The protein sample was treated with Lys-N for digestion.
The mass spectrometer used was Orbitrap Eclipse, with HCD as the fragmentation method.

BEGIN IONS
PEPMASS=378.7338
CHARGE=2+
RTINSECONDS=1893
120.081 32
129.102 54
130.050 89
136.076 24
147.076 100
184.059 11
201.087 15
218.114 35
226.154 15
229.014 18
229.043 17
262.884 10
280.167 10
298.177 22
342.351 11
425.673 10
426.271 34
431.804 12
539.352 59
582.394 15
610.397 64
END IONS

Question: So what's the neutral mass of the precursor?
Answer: 755.453 Da, which is the difference m/z − 1.00728 multiplied by 2.

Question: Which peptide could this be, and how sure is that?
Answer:
1. KPSLLAQ (prob. 0.98)

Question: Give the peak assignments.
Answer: 130.050 -> y1-NH3, 147.076 -> y1, 201.087 -> y2-NH3, 218.114 -> y2, 226.154 -> b2, 280.167 -> int PSL-H2O, 298.177 -> int PSL, 426.271 -> b4, 539.352 -> b5, 582.394 -> a6, 610.397 -> b6

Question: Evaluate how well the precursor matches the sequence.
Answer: The computed m/z is 378.7343; the error is therefore -1.4 ppm.